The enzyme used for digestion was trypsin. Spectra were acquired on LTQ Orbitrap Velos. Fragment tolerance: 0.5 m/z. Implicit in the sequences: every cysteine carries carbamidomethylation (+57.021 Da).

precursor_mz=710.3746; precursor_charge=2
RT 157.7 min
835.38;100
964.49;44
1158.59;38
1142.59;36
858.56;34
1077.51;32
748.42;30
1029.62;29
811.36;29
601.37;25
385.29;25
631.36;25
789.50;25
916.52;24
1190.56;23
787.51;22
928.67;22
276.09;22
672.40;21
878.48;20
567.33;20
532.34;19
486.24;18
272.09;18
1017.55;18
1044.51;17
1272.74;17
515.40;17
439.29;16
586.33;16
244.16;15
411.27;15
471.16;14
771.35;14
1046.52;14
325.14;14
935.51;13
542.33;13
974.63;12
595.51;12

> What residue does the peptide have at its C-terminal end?
K, that is, lysine.

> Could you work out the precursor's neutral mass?
M = (m/z − 1.00728) × 2 = 1418.735 Da.

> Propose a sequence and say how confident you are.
{"QTILESFDELPK": "99%"}

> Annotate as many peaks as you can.
244.16 y2, 325.14 b3-H2O, 439.29 b4-NH3, 486.24 y4, 567.33 b5-H2O, 601.37 y5, 672.40 b6, 748.42 y6, 835.38 y7, 916.52 b8-H2O, 964.49 y8, 1046.52 b9-NH3, 1077.51 y9, 1158.59 b10-H2O, 1190.56 y10